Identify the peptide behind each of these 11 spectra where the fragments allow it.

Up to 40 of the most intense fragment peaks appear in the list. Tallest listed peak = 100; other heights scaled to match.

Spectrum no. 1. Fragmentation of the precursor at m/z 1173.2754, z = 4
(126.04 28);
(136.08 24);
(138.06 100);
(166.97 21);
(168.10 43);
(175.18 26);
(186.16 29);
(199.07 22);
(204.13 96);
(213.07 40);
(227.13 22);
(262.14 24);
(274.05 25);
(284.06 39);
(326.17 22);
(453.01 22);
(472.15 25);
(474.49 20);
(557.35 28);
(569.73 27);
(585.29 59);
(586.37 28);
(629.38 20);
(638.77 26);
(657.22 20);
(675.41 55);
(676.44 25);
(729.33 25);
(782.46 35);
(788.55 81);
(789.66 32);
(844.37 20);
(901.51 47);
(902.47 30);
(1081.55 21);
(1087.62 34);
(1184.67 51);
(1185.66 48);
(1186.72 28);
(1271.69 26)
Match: no peptide assigned

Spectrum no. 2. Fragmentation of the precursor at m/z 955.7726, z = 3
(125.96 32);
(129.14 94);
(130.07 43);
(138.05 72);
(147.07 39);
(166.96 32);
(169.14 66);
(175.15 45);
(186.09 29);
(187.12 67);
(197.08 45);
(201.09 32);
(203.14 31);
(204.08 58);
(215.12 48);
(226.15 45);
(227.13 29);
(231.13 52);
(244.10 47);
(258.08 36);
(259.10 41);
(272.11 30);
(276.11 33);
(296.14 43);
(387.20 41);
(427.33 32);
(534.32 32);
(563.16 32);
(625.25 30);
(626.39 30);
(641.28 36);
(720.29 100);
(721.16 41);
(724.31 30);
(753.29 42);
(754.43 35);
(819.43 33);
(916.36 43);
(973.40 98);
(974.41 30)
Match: not identified

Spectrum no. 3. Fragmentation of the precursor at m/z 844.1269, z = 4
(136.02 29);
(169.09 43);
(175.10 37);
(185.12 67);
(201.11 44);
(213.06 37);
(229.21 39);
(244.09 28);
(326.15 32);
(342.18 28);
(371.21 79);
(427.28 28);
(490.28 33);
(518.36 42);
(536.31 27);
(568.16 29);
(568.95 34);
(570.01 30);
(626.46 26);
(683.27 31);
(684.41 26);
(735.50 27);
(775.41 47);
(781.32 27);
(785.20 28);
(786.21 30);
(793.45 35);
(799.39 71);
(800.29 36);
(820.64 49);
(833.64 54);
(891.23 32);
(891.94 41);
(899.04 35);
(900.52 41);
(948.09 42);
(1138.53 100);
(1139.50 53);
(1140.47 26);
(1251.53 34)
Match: unidentified

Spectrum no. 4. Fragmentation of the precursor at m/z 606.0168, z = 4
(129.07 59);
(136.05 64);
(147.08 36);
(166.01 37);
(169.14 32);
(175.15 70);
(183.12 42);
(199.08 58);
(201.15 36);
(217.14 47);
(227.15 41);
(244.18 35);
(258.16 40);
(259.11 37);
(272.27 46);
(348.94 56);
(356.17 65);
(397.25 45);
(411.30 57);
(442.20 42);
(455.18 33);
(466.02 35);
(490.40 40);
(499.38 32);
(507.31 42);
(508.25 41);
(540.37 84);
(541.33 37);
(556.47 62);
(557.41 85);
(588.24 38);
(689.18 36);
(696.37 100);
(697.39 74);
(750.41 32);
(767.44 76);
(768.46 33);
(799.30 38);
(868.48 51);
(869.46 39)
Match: SEQPEEVLS(+79.97)SEEETAGVEHVR
Estimated confidence: 0.50
Alternative assignments: SEQPEEVLSS(+79.97)EEETAGVEHVR - 0.45
Annotated peaks (first sequence): 175.15 -> y1, 411.30 -> y3, 540.37 -> y4, 696.37 -> y6, 767.44 -> y7, 868.48 -> y8, 217.14 -> b2, 442.20 -> b4, 799.30 -> b7, 541.33 -> y4 13C, 768.46 -> y7 13C

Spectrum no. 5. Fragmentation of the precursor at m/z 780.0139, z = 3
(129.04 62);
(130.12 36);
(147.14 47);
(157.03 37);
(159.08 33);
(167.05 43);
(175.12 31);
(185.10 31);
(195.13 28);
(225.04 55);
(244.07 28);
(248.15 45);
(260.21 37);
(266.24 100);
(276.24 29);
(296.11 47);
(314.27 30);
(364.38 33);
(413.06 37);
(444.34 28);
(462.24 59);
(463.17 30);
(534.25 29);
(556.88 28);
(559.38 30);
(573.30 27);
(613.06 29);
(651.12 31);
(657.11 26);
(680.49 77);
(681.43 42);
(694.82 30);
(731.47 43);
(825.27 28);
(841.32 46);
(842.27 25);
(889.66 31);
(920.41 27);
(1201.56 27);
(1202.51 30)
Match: HSAPS(+79.97)PPVSVGS(+79.97)EEHPHSVLK
Estimated confidence: 0.70
Alternative assignments: HSAPS(+79.97)PPVS(+79.97)VGSEEHPHSVLK - 0.20; HSAPS(+79.97)PPVSVGSEEHPHS(+79.97)VLK - 0.05
Annotated peaks (first sequence): 147.14 -> y1, 260.21 -> y2, 680.49 -> y6, 841.32 -> y15 2+, 225.04 -> b2, 296.11 -> b3, 657.11 -> b6, 731.47 -> b20 3+, 129.04 -> y1-H2O, 613.06 -> y10-H2O 2+, 1201.56 -> y11-H3PO4, 462.24 -> b5-H3PO4, 559.38 -> b6-H3PO4, 681.43 -> y6 13C

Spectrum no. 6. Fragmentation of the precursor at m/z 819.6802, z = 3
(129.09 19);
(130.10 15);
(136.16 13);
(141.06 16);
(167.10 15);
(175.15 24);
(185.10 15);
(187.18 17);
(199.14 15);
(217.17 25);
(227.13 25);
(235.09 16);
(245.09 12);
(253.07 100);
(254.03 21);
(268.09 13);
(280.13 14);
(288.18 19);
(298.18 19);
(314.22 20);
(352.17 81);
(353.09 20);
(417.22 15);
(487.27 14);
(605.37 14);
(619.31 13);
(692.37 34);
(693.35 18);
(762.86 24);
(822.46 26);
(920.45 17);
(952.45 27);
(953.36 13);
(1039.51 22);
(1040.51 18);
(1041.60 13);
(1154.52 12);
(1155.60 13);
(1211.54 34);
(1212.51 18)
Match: DHVPSTPTS(+79.97)PFGDSMESSTELR
Estimated confidence: 0.65
Alternative assignments: DHVPST(+79.97)PTSPFGDSMESSTELR - 0.20; DHVPS(+79.97)TPTSPFGDSMESSTELR - 0.10
Annotated peaks (first sequence): 175.15 -> y1, 288.18 -> y2, 417.22 -> y3, 605.37 -> y5, 692.37 -> y6, 952.45 -> y8, 1039.51 -> y9, 1154.52 -> y10, 1211.54 -> y11, 253.07 -> b2, 352.17 -> b3, 762.86 -> y14-H3PO4 2+, 235.09 -> b2-H2O, 619.31 -> b6-H2O, 353.09 -> b3 13C, 693.35 -> y6 13C, 953.36 -> y8 13C, 1040.51 -> y9 13C, 1212.51 -> y11 13C

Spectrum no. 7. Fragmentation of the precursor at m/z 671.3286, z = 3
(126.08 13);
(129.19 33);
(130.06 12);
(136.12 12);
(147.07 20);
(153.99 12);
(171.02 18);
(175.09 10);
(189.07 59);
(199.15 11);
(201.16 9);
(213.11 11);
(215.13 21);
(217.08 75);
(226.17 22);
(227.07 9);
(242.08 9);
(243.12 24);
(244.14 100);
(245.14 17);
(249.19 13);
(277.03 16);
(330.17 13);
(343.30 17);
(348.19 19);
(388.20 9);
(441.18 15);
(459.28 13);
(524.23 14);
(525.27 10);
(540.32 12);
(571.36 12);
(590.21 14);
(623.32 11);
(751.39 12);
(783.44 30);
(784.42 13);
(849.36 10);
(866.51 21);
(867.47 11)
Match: SELEFEALKT(+79.97)PDLDVPK at M+1
Estimated confidence: 0.99
Alternative assignments: -
Molecular formula: C87H140N19O33P
Monoisotopic mass: 2009.9599 Da
Backbone bonds with an ion: 9 of 16
Annotated peaks: 147.07 -> y1, 244.14 -> y2, 343.30 -> y3, 571.36 -> y5, 783.44 -> y7, 217.08 -> b2, 330.17 -> b3, 459.28 -> b4, 524.23 -> b9 2+, 129.19 -> y1-H2O, 226.17 -> y2-H2O, 866.51 -> y8-H3PO4, 199.15 -> b2-H2O, 189.07 -> a2, 441.18 -> b4-H2O or y4-NH3, 784.42 -> y7 13C, 867.47 -> y8-H3PO4 13C

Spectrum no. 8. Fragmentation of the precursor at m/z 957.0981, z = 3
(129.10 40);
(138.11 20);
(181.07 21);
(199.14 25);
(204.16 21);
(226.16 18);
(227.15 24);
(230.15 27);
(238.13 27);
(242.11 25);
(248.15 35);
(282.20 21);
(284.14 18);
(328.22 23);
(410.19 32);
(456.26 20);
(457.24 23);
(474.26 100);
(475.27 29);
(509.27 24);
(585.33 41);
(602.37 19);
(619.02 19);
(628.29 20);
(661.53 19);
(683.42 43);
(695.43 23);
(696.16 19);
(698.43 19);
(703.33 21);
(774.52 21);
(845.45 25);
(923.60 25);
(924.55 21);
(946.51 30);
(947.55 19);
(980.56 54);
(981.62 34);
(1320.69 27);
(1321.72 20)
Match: no peptide assigned

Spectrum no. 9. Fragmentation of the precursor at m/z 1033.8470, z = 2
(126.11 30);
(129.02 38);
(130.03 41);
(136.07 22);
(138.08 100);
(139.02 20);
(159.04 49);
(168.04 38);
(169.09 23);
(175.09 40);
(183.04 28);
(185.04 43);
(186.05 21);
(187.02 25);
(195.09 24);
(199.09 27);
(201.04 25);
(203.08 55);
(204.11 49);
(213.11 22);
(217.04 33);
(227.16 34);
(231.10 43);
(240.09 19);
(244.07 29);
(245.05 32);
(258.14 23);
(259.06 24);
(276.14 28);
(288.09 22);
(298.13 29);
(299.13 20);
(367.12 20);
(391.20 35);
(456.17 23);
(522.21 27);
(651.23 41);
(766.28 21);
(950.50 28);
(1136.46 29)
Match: no reliable match

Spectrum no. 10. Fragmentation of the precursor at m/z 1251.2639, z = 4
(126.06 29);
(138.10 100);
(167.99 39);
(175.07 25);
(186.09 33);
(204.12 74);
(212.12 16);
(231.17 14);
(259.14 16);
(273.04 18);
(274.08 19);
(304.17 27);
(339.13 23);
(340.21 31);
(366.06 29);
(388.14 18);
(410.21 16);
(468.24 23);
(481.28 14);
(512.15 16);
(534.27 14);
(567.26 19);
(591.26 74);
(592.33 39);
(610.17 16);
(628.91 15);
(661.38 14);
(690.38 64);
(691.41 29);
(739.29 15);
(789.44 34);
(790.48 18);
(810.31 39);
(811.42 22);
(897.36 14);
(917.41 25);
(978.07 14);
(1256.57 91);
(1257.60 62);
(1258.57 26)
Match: unidentified

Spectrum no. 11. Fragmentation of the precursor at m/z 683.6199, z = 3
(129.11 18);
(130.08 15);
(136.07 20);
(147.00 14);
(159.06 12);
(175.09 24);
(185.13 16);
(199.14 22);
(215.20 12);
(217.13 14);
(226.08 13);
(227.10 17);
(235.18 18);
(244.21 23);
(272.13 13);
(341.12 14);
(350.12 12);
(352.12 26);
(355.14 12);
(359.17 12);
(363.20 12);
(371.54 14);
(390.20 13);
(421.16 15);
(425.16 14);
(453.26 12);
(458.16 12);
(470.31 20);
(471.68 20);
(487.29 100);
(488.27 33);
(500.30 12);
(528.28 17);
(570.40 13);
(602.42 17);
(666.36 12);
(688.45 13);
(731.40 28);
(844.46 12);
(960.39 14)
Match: S(+79.97)SSFHVSMDFLEDPSQR
Estimated confidence: 0.30
Alternative assignments: SSS(+79.97)FHVSMDFLEDPSQR - 0.30; SS(+79.97)SFHVSMDFLEDPSQR - 0.25; SSSFHVS(+79.97)MDFLEDPSQR - 0.10
Annotated peaks (first sequence): 175.09 -> y1, 390.20 -> y3, 487.29 -> y4, 602.42 -> y5, 731.40 -> y6, 844.46 -> y7, 363.20 -> b6 2+, 470.31 -> y4-NH3, 528.28 -> b5-H3PO4, 960.39 -> b9-H3PO4, 227.10 -> a2, 244.21 -> b3-H3PO4 or y4 2+, 488.27 -> y4 13C

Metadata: Taxonomy: Mus musculus. Note that the instrument was Orbitrap Fusion Lumos. Expect fragment mass errors of up to 0.5 m/z.